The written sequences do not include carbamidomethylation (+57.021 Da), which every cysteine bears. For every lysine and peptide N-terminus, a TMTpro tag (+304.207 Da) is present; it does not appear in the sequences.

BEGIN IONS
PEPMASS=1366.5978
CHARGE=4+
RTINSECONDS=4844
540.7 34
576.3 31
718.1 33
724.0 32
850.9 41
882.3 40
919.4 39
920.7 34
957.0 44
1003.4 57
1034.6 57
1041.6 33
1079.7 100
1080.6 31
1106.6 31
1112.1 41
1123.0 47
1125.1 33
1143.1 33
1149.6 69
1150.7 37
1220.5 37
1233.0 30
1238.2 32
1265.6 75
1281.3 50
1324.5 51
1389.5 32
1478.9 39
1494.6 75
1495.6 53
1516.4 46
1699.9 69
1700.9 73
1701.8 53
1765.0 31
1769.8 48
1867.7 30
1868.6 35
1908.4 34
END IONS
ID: LAADEDDDDDDEEDDDEDDDDDDFDDEEAEEKAPVKK
Confidence in the match: 0.90
Not ruled out: none
Calculated monoisotopic mass: 5462.3719 Da
Error: -1.8 ppm
Bond coverage: 11 of 36
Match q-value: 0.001
Source protein: Nucleophosmin (NPM1, P06748)
Position in protein: 158-194
Taxon: Homo sapiens
Measured neutral mass: 5462.362 Da
Residues whose order the peaks leave open: L1-D6, E17-D18, D20-D25, D26-A33, P34-K37
Annotation: {"y4": 1079.7, "y12^2": 1143.1, "y18^3": 1003.4, "y19^3 +D": 1041.6, "y21^3 +ED": 1123.0, "y24^3 +DDD": 1238.2, "b6": 919.4, "b7 +D": 1034.6, "b8 +D": 1149.6, "b11 +DDD": 1494.6, "b14 +EED": 1867.7, "y4 13C": 1080.6, "b11 13C": 1495.6, "b14 13C": 1868.6}

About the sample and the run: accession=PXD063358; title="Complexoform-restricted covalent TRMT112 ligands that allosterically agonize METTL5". This sample is of Homo sapiens origin. Recorded for this sample: strain: Ramos; material: cells; extract: streptavidin enrichment of probe-labelled proteins (protein-directed ABPP); method: TMT multiplex, MS3, Orbitrap; multiplexed conditions: DMSO or competitors FWG-1A, FWG-1B, FWG-2A, FWG-2B (50 µM, 3 h) followed by alkyne probes FWG-3A, FWG-3B, FWG-4A, FWG-4B (10 µM, 1 h); fraction: 03. enzyme=trypsin. Fragmentation type: CID. Fragments were measured at unit resolution, so match them within 0.5 m/z.